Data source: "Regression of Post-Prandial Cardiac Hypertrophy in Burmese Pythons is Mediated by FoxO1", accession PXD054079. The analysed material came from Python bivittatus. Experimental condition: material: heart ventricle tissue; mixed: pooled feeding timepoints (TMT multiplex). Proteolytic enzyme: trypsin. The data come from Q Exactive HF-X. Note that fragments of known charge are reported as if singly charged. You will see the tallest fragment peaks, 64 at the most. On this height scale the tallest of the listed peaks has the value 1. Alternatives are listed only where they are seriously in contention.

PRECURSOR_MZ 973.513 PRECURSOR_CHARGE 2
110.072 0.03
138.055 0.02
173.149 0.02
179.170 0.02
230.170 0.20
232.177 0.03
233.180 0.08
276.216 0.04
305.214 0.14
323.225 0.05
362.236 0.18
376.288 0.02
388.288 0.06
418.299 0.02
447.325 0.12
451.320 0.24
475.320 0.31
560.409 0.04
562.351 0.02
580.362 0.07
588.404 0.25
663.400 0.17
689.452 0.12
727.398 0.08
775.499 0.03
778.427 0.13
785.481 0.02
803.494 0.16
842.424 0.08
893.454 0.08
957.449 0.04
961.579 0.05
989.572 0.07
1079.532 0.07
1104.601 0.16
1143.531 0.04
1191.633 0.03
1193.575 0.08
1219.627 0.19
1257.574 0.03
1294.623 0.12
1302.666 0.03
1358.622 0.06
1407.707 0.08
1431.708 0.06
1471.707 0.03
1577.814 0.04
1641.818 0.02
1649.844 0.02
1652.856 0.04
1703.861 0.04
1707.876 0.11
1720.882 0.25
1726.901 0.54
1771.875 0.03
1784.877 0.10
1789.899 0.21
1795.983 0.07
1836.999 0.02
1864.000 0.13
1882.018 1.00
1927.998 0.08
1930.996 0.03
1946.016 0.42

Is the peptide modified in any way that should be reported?
Reportable modification: yes; a TMTpro tag on the N-terminus, oxidation on M9 and a TMTpro tag on K11.

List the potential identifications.
[TMTpro]-GIITNWDDM[Oxidation]EK[TMTpro], probability 99%

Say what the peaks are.
305.214 (whole tag); 362.236 (b1); 447.325 (a2); 451.320 (y1); 475.320 (b2); 560.409 (a3); 562.351 (y2-H2O); 580.362 (y2); 588.404 (b3); 663.400 (y3-CH4SO); 689.452 (b4); 727.398 (y3); 775.499 (a5); 778.427 (y4-CH4SO); 785.481 (b5-H2O); 803.494 (b5); 842.424 (y4); 893.454 (y5-CH4SO); 957.449 (y5); 961.579 (a6); 989.572 (b6); 1079.532 (y6-CH4SO); 1104.601 (b7); 1143.531 (y6); 1191.633 (a8); 1193.575 (y7-CH4SO); 1219.627 (b8); 1257.574 (y7); 1294.623 (y8-CH4SO); 1302.666 (b9-CH4SO); 1358.622 (y8); 1407.707 (y9-CH4SO); 1431.708 (b10-CH4SO); 1471.707 (y9); 1946.016 (precursor)

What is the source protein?
Actin, alpha cardiac muscle 1-like isoform X2 (LOC103065681, A0A9F2RAD0), residues 77 to 87 (not unique: other genes encoding it, 5).

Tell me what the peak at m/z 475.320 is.
m/z 475.320 = b2; the first 2 residues (GI), charge 1+.

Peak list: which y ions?
y1, y2, y3, y4, y5, y6, y7, y8 and y9.

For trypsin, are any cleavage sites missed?
No site was missed.